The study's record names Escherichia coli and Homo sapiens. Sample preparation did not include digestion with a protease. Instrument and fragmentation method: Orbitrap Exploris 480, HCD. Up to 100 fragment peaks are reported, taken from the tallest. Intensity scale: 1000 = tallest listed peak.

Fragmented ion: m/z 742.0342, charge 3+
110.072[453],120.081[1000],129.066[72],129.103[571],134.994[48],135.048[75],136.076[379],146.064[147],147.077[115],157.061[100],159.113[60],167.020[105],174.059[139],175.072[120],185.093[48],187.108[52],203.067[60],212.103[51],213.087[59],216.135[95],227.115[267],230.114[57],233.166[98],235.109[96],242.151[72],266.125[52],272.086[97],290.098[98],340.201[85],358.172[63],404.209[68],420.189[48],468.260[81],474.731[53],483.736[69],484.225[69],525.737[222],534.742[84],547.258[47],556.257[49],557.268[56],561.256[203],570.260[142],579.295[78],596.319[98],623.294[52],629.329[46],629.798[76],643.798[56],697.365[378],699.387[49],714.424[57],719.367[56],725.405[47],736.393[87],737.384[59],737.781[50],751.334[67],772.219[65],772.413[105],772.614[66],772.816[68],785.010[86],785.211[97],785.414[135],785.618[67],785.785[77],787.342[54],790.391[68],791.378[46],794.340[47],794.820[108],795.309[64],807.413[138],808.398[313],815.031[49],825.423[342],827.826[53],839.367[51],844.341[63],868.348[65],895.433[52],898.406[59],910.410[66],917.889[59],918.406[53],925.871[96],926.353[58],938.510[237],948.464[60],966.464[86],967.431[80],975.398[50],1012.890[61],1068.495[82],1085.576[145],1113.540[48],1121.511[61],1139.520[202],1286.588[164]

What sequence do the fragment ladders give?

Precursor record: m/z 742.0342 | charge 3+ | neutral mass 2223.081 Da.

y series, reading in from the C-terminus, initial value water plus a proton (19.018):
y2 227.115: +208.097 = a gap (could be A + H, in either order)
y3 340.201: +113.086 = L/I
y4 468.260: +128.059 = Q
y5 596.319: +128.059 = Q
y6 697.365: +101.046 = T
y7 825.423: +128.058 = Q
y8 938.510: +113.087 = L/I
y9 1085.576: +147.066 = F
End of the y ladder to MH+: 1138.51 = residues left unassigned

The b ions, taken from the N-terminus, build up from a proton (1.007):
b1 174.059: +173.052 = M with the terminal +42.01
b? 623.294: +449.235 = residues left unassigned
b? 839.367: +216.073 = a gap (could be D + T, or E + S, in either order)
b? 910.410: +71.043 = A
b? 967.431: +57.021 = G
b? 1068.495: +101.064 = T
b? 1139.520: +71.025 = A
b? 1286.588: +147.068 = F

Partial sequence: (+42.01)-M{449.235}{216.073}AGTAFLQTQQL{208.097}. Read L as L or I.

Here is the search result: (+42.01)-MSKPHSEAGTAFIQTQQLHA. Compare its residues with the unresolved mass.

449.235 = SKPH (calculated 449.239)
216.073 = SE (calculated 216.075)
208.097 = HA (calculated 208.096)
The peptide's calculated mass is 2223.074 Da.

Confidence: 99%
Peak assignments: imm(F) 120.081, imm(H) 110.072, y6 697.365, y7 825.423, y7-NH3 808.398, y2 227.115, y8 938.510, b10-H2O++ 525.737, b11-H2O++ 561.256, b11 1139.520, b12 1286.588, a1 146.064, y9 1085.576, b11++ 570.260, b1 174.059, y7-H2O 807.413, y5 596.319, b4-NH3++ 235.109, int SK 216.135, y3 340.201, b10++ 534.742, b10 1068.495, y4 468.260, b9 967.431, y5-NH3 579.295, int AG 129.066, int IQ 242.151, b9++ 484.225, y7-H2O++ 404.209, b8 910.410, int QTQ 358.172, b11-H2O 1121.511, int QT 230.114, b12++ 643.798, b5 623.294, int QT-H2O 212.103, b7 839.367, b7++ 420.189, y11++ 629.329